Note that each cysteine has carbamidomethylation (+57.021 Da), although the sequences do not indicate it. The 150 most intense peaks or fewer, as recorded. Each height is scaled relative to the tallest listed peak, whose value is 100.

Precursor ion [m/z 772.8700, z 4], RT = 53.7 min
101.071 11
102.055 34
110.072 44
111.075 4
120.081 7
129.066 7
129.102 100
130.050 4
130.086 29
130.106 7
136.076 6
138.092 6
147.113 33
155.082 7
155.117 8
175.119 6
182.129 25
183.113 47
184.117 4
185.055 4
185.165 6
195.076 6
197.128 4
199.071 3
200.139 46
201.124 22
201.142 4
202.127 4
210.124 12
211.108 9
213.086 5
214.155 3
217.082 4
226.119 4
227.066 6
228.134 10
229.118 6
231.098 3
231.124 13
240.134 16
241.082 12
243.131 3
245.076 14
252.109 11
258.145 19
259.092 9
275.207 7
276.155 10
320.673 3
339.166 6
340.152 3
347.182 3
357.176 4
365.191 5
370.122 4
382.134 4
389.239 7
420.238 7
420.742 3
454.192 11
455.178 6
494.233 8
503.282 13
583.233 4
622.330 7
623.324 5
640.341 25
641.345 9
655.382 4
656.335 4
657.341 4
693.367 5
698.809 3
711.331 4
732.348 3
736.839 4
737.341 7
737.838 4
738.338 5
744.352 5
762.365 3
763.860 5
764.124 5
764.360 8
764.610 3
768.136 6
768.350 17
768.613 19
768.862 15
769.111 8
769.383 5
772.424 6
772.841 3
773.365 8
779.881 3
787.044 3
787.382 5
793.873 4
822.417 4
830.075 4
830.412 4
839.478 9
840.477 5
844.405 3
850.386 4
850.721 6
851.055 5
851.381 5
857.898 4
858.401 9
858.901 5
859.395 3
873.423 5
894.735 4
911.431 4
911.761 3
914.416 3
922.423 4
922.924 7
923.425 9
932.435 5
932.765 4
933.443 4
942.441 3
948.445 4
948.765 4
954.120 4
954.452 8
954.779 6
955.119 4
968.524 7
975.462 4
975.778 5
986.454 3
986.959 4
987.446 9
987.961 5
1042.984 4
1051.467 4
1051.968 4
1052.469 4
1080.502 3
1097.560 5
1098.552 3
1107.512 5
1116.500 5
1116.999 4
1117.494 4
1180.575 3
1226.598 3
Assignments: 147.113 is y1+, 276.155 is y2+, 389.239 is y3+, 503.282 is y4+, 640.341 is y5+, 320.673 is y5++, 839.478 is y7+, 420.238 is y7++, 968.524 is y8+, 1097.560 is y9+, 1226.598 is y10+, 787.044 is y19+++, 954.120 is y23+++, 228.134 is b2+, 357.176 is b3+, 129.102 is y1-H2O+, 130.086 is y1-NH3+, 258.145 is y2-H2O+, 622.330 is y5-H2O+, 210.124 is b2-H2O+, 211.108 is b2-NH3+, 339.166 is b3-H2O+, 340.152 is b3-NH3+, 454.192 is b4-H2O+, 455.178 is b4-NH3+, 583.233 is b5-H2O+, 711.331 is b6-H2O+, 736.839 is b12-H2O++, 793.873 is b13-NH3++, 857.898 is b14-H2O++, 858.401 is b14-NH3++, 922.423 is b15-H2O++, 922.924 is b15-NH3++, 987.446 is b16-NH3++, 1051.467 is b17-H2O++, 101.071 is a1+, 200.139 is a2+, 201.124 is int. VE-CO, 217.082 is int. ED-CO, 227.066 is int. ED-H2O, 229.118 is int. VE, 231.098 is int. EE-CO, 241.082 is int. EE-H2O, 245.076 is int. ED, 252.109 is int. HN, 259.092 is int. EE, 365.191 is int. HNL, 494.233 is int. HNLE, 102.055 is immonium E, 110.072 is immonium H, 120.081 is immonium F, 111.075 is immonium H isotope, 130.106 is y1-H2O+ isotope, 201.142 is a2+ isotope, 202.127 is int. VE-CO isotope, 420.742 is y7++ isotope, 641.345 is y5+ isotope, 737.341 is b12-H2O++ isotope, 737.838 is b12-H2O++ 2nd isotope, 738.338 is b12-H2O++ 3rd isotope, 787.382 is y19+++ isotope, 840.477 is y7+ isotope, 858.901 is b14-NH3++ isotope, 859.395 is b14-NH3++ 2nd isotope, 923.425 is b15-NH3++ isotope, 954.452 is y23+++ isotope, 954.779 is y23+++ 2nd isotope, 955.119 is y23+++ 3rd isotope, 1051.968 is b17-H2O++ isotope, 1052.469 is b17-H2O++ 2nd isotope
Assignment: QVEDEKNSFREQLEEEEEAKHNLEK picked at isotope +1
Confidence in the match: highly likely
Formula: C129H203N37O51
Bonds covered: 12 of 24
Taxon: Homo sapiens
Measured neutral mass: 3087.451 Da (M+1 peak)
Residues the ladder does not order: Q1-V2, D4-K6, N7-E15, A19-K20

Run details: organism=Homo sapiens. Sample details: material: peripheral blood mononuclear cells; treatment: inflammatory stimulation; extract: nuclear proteins; method: Q Exactive LC-MS/MS. Digestion enzyme: trypsin. Fragmentation method: HCD.